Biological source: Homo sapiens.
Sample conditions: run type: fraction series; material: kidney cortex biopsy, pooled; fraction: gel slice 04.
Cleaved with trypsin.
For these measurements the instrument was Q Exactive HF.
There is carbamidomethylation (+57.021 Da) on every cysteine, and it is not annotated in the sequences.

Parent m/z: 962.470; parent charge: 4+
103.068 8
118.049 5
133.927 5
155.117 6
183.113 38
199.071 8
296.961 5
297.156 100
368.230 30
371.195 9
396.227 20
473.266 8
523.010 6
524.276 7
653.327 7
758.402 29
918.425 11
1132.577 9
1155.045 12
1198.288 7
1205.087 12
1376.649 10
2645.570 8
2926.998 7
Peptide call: (+26.02)-VGNVQELSELSEQVLETLHDAMHETLCPGVTDAAK [40%]
Precursor neutral mass: 3845.851 Da
Peak labels: {"155.117": "a_2", "183.113": "b_2", "297.156": "b_3", "368.230": "a_4", "371.195": "y_8-NH3²⁺", "396.227": "b_4", "524.276": "b_5", "653.327": "b_6", "758.402": "y_8", "918.425": "y_9", "1132.577": "y_11", "1155.045": "y_21²⁺", "1376.649": "y_25²⁺"}